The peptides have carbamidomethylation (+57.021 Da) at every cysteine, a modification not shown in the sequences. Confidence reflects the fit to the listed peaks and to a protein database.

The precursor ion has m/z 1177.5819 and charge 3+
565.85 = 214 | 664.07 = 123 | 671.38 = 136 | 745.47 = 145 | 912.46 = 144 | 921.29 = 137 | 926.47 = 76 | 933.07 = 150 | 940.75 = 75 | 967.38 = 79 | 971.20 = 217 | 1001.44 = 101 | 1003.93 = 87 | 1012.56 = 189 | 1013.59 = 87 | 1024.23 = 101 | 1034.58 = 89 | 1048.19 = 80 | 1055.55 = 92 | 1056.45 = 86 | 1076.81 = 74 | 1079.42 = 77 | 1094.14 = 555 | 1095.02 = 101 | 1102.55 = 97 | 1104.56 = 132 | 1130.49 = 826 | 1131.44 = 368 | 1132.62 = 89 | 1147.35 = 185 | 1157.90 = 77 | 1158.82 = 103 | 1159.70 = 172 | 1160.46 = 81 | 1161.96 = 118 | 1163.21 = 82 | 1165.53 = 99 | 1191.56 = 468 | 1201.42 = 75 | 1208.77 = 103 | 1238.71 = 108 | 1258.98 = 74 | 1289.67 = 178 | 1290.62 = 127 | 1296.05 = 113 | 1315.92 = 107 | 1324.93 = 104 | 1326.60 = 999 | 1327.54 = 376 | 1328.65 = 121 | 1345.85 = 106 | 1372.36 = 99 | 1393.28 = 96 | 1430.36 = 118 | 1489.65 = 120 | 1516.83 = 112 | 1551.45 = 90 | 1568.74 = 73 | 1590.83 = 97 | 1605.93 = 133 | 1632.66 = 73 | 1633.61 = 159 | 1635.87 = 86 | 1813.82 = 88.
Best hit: M(ox)LIPTVGIVDSNCNPTLVTYPVPGNDDSLDAVK (very likely)
Mods: oxidation on M1; Calculated mass: 3529.7320 Da; Error: -2.3 ppm; Precursor neutral mass: 3529.724 Da
Annotated peaks:
mz,ion
1326.60,y13
1130.49,y11
1094.14,b20-H2O++
1327.54,y13 isotope
1131.44,y11 isotope
971.20,b18++
565.85,y11++
1012.56,b19-H2O++
745.47,y14++
912.46,b17-H2O++ or a9
921.29,b17++
671.38,b6
664.07,y13++
1489.65,y14
1296.05,y24++
1238.71,y23++
1345.85,y25++
1001.44,y19++
1590.83,y15
1055.55,b10
1635.87,y31++
940.75,b9
1201.42,b22++

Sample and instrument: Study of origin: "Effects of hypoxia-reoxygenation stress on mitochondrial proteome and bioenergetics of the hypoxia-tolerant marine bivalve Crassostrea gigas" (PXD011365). The sample is from Magallana gigas. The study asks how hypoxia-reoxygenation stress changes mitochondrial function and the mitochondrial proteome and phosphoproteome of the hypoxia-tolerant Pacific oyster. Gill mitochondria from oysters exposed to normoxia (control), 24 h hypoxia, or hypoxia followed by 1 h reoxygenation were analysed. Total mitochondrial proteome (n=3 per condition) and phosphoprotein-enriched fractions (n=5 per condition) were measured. The sample: material: gill mitochondria; extract: phosphoprotein-enriched mitochondrial proteins. The proteins underwent trypsin digestion. Precursor fragmentation: CID. MS2 resolution: low (0.5 m/z tolerance).